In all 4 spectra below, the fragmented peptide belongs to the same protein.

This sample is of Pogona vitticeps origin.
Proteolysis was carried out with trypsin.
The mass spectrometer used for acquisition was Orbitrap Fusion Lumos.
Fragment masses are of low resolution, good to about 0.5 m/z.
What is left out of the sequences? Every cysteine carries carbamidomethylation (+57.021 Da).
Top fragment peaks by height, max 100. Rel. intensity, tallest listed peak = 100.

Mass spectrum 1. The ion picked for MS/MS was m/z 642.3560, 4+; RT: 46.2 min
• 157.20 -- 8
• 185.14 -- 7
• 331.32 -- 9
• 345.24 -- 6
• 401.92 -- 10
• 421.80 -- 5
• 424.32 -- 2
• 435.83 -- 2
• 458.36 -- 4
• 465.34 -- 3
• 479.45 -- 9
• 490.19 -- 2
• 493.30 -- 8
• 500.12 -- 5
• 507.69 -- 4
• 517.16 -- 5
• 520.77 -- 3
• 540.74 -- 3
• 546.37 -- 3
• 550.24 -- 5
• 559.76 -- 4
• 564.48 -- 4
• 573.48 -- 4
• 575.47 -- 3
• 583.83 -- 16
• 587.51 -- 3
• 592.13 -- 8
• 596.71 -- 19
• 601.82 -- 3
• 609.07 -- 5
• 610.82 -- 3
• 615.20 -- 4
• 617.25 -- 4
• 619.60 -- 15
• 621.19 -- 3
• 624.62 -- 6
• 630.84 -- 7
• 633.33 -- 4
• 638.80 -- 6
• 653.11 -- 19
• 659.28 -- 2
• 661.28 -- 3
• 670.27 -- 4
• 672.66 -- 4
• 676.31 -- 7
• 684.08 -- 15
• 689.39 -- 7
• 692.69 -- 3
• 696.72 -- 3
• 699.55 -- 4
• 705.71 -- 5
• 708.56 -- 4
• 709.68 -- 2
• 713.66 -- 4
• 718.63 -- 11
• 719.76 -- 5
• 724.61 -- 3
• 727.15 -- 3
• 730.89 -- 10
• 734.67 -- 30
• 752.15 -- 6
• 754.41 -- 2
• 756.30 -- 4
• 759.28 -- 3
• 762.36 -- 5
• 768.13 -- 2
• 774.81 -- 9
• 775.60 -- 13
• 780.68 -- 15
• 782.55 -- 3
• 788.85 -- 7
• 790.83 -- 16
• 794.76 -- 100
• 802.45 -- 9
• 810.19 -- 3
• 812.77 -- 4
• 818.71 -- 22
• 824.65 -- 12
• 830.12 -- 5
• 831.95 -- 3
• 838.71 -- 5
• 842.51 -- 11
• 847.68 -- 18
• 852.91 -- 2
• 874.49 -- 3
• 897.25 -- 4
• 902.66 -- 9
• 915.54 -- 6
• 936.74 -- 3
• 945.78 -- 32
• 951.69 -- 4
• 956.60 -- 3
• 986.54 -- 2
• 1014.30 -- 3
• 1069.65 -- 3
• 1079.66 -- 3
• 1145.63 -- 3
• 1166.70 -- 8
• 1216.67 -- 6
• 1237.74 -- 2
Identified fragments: y4 (546.37), y5 +A (617.25), y7 +PK (842.51), y8 +N (956.60), y9 +L (1069.65), y10 +P (1166.70), y10^2 (583.83), y11 +A (1237.74), y11^2 (619.60), y12^2 +E (684.08), y13^2 +T (734.67), y14^2 +L (790.83), y15^2 +L (847.68), y17^2 +PV (945.78), y21^3 (794.76), y22^3 +A (818.71), b2 +IA (185.14), b9 (986.54), b11-H2O^2 (592.13), b17-H2O^2 (902.66), a2 (157.20)
Leading candidate: IAPEEHPVLLTEAPLNPKANREK
How sure: very strong, 99%
Next best: none

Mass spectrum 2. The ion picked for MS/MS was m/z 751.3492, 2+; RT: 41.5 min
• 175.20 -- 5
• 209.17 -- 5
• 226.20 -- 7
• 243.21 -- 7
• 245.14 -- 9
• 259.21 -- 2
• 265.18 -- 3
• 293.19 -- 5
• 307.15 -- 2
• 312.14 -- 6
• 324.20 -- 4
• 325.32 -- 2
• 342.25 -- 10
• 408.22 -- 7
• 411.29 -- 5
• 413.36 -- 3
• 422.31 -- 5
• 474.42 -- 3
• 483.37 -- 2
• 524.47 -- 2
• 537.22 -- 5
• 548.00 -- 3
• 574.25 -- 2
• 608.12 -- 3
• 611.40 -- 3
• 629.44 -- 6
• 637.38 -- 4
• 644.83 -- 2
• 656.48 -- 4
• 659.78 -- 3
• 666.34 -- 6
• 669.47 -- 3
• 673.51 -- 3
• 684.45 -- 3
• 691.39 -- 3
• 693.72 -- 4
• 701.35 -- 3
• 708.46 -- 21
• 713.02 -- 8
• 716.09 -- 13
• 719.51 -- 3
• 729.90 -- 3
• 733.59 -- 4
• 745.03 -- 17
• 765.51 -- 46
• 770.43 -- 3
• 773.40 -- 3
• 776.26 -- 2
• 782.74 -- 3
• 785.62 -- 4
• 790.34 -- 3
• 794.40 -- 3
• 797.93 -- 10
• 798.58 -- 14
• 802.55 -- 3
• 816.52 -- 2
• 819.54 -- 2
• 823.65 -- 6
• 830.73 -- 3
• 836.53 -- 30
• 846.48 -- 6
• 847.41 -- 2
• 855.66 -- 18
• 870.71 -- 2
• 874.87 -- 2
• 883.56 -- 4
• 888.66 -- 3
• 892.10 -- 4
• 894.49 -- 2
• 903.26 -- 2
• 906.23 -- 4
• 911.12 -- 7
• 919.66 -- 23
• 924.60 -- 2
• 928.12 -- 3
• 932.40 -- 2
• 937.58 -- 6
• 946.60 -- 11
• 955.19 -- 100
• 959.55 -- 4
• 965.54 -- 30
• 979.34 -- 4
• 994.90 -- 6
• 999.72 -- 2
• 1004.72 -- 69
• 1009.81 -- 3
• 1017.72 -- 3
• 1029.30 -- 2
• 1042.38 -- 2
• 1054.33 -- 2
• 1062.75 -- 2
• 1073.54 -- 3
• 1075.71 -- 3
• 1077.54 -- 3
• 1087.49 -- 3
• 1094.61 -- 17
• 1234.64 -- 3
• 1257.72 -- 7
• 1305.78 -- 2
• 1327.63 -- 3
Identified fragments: y1 +R (175.20), y2 +H (312.14), y3 +V (411.29), y4 +I (524.47), y5 +S (611.40), y6 +P (708.46), y7 +G (765.51), y8 +A (836.53), y9 +E (965.54), y10 +E (1094.61), y11 +Y (1257.72), b2 +DE (245.14), b3 +Y (408.22), b4 +E (537.22), b5 +E (666.34), b7 +AG (794.40), b12 (1327.63), y8-NH3 (819.54), b7-H2O (776.26), b10-H2O (1073.54)
Leading candidate: DEYEEAGPSIVHR
How sure: very strong, 99%
Next best: none

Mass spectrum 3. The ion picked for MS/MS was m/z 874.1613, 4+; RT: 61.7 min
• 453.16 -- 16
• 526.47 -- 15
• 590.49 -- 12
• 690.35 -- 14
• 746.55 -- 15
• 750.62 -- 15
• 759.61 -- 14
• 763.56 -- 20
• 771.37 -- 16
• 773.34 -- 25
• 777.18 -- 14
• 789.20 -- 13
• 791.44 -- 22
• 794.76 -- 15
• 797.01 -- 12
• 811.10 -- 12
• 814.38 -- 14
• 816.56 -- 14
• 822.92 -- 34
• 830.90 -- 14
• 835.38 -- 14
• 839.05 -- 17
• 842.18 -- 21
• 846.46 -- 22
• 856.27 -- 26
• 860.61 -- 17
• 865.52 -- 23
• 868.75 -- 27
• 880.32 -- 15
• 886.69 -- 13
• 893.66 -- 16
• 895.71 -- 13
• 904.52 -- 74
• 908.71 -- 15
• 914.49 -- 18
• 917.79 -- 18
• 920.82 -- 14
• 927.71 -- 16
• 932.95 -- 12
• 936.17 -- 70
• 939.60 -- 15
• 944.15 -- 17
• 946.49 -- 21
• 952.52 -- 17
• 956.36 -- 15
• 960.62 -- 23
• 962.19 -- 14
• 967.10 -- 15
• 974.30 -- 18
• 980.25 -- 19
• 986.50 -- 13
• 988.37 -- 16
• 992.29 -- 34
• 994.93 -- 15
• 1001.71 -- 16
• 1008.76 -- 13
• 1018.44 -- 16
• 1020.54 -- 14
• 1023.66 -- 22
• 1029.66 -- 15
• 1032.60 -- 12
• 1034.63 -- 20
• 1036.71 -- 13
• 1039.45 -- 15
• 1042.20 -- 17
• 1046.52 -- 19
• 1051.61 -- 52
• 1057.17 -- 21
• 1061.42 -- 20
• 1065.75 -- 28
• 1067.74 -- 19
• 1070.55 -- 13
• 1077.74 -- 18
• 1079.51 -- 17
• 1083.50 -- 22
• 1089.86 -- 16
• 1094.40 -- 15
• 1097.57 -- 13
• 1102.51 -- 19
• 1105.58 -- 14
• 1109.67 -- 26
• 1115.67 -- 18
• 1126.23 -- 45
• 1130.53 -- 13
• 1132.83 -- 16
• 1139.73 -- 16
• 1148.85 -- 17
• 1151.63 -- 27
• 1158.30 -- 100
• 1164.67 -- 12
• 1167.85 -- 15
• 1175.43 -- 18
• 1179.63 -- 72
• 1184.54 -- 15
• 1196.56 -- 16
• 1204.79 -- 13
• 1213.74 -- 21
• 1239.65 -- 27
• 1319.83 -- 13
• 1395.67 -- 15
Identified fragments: y6 (771.37), y9 +ETT (1102.51), y10 +H (1239.65), y12 +GV (1395.67), y15^2 +ESA (842.18), y17^2 +GM (936.17), y18^2 +I (992.29), y20^2 +SF (1109.67), y21^2 +P (1158.30), b5 (690.35), b6 +T (791.44), b7 +L (904.52), b8 +F (1051.61), b8^2 (526.47), b9 +Q (1179.63)
Leading candidate: FRCPETLFQPSFIGMESAGVHETTYNSIM(ox)K
How sure: strong, 95%
Next best: none

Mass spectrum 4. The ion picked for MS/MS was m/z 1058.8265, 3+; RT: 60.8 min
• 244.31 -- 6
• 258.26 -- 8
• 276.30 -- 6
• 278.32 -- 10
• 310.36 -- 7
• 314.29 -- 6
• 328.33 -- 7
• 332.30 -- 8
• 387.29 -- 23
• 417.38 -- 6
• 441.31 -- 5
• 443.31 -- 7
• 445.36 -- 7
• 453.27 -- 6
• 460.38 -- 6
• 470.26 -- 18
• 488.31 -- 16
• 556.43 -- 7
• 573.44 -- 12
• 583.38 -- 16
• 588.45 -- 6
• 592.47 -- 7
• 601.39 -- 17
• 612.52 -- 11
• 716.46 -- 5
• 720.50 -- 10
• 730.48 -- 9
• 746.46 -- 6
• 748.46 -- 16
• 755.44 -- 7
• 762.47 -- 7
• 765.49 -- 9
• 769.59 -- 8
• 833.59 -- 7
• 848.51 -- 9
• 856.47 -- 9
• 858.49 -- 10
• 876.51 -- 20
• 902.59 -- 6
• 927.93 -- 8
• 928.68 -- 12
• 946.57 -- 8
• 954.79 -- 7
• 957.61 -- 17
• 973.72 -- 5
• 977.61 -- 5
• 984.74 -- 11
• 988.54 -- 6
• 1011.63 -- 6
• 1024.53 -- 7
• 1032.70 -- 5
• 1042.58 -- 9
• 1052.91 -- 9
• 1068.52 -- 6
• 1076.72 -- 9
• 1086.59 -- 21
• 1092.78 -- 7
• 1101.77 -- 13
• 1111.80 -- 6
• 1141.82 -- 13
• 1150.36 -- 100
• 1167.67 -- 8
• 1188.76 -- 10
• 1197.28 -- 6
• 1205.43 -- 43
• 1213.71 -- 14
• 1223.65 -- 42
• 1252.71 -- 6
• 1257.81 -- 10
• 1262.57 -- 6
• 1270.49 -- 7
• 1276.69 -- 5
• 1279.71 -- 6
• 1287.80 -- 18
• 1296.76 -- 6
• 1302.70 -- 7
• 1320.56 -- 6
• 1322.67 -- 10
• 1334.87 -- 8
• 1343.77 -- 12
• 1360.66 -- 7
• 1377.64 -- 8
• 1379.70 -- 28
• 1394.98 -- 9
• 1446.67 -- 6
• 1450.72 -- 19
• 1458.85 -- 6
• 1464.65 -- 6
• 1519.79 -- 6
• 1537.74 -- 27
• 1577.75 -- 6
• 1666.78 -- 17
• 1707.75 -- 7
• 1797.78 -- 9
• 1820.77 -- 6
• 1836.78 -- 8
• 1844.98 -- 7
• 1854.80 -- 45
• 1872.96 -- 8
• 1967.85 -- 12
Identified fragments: y2 +MK (278.32), y5 +NSI (592.47), y6 +Y (755.44), y7 +T (856.47), y8 +T (957.61), y9 +E (1086.59), y10 +H (1223.65), y10^2 (612.52), y11 +V (1322.67), y12 +G (1379.70), y13 +A (1450.72), y14 +S (1537.74), y14^2 (769.59), y15 +E (1666.78), y16 +M (1797.78), y17 +G (1854.80), y17^2 (927.93), y18 +I (1967.85), y18^2 (984.74), y20^2 +SF (1101.77), y21^2 +P (1150.36), y23^2 +FQ (1287.80), y25^2 +TL (1394.98), b2 +CP (258.26), b3 +E (387.29), b4 +T (488.31), b5 +L (601.39), b6 +F (748.46), b7 +Q (876.51), b11 (1320.56), b12 +G (1377.64), y9-H2O (1068.52), y14-H2O (1519.79), y22-H2O^2 (1205.43), b4-H2O (470.26), b5-H2O (583.38), b6-H2O (730.48), b7-H2O (858.49), b9-H2O (1042.58), b11-H2O (1302.70), b12-NH3 (1360.66), a5 (573.44), a6 (720.50), a7 (848.51), precursor-H2O^3 (1052.91)
Leading candidate: CPETLFQPSFIGMESAGVHETTYNSIMK
How sure: very strong, 99%
Next best: none

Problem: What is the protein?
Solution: Actin, aortic smooth muscle-like (LOC110073536, A0A6J0SU20).

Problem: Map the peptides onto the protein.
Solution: IAPEEHPVLLTEAPLNPKANREK (98-120), FRCPETLFQPSFIGMESAGVHETTYNSIMK (257-286), CPETLFQPSFIGMESAGVHETTYNSIMK (259-286), DEYEEAGPSIVHR (362-374).

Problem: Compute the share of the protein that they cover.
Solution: Out of 377 residues, 66; that is 18%.